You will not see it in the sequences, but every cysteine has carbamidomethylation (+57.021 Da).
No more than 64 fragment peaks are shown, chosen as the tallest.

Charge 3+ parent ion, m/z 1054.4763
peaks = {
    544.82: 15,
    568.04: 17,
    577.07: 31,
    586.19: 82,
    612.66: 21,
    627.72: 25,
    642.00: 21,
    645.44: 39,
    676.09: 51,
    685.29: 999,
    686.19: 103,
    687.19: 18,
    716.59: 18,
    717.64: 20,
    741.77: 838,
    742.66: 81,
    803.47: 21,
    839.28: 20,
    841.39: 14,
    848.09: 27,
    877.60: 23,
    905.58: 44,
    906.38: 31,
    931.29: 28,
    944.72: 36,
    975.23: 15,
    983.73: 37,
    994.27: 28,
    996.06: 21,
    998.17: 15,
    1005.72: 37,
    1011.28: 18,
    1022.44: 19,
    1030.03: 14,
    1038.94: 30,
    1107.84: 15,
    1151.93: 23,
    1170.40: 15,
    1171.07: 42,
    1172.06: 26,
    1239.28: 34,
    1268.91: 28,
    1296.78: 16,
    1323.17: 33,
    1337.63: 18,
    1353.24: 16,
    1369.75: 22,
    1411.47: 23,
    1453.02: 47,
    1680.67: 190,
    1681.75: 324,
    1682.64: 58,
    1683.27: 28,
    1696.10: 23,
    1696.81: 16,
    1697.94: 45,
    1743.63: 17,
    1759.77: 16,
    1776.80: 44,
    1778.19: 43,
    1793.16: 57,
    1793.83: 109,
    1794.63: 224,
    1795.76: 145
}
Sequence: [Acetyl]-AEEQQNS[Phospho]DQSNGGNVIPTPEEVATFLHK 85%; [Acetyl]-AEEQQNSDQS[Phospho]NGGNVIPTPEEVATFLHK 10%
These differ only in where the modification sits.
Calculated mass: 3160.3986 Da | Mass error: +2.7 ppm | Intensity explained: 55% | Organism: Arabidopsis thaliana
Fragment ions (best match):
685.29: y12 2+
741.77: y13 2+
1680.67: b15
1793.83: b16
586.19: y10 2+
1776.80: b16-NH3
645.44: y5
1005.72: y19 2+
944.72: y8
848.09: y15 2+
1411.47: y26-H3PO4 2+
1369.75: b13-H3PO4
996.06: b19-H3PO4 2+
642.00: y18 3+

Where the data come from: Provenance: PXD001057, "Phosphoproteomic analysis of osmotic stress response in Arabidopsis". Sampled organism(s): Arabidopsis thaliana. Conditions of this sample: strain: Columbia-0; genotype: wild type; time: 10 d growth, 5 min treatment; medium: modified Murashige and Skoog liquid medium with 1% sucrose; extract: soluble fraction, phosphopeptides enriched by TiO2; fraction: SCX fraction 4. The peptides were measured on LTQ Orbitrap. Expect fragment mass errors of up to 0.5 m/z.